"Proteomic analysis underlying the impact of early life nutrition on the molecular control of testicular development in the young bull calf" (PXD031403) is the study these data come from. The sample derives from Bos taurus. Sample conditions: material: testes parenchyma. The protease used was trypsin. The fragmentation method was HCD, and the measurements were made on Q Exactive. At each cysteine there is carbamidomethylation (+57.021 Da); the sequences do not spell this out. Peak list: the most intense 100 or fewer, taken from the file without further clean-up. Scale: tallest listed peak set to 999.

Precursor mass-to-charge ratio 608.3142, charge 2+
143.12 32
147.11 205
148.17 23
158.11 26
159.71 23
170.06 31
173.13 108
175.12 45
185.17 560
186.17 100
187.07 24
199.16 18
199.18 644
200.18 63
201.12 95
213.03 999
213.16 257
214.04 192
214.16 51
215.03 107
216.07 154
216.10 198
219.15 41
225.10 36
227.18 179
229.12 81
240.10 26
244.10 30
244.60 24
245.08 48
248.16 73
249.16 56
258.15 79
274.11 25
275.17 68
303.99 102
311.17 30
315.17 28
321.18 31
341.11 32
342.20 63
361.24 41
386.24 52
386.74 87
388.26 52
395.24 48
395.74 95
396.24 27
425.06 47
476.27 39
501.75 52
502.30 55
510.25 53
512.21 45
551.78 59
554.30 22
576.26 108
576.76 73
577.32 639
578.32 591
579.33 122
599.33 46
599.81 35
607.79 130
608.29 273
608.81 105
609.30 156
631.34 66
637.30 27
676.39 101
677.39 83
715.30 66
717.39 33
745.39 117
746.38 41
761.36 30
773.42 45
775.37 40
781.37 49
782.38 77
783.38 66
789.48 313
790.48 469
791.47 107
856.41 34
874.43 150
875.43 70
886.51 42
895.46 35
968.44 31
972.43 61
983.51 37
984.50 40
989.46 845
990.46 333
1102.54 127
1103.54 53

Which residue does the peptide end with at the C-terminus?
Lysine (K)

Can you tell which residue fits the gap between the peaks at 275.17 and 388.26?
That is a gap of 113.09, so it matches leucine or isoleucine (L/I) (residue mass 113.08).

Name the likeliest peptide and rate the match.
LLDENENLQK - 99%

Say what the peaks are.
- 989.46: y8
- 199.18: a2
- 990.46: y8 M+1
- 147.11: y1
- 227.18: b2
- 874.43: y7
- 1102.54: y9
- 745.39: y6
- 258.15: y2-NH3
- 875.43: y7 M+1
- 275.17: y2
- 631.34: y5
- 200.18: a2 M+1
- 342.20: b3
- 972.43: y8-NH3
- 502.30: y4
- 1103.54: y9 M+1
- 388.26: y3
- 856.41: y7-H2O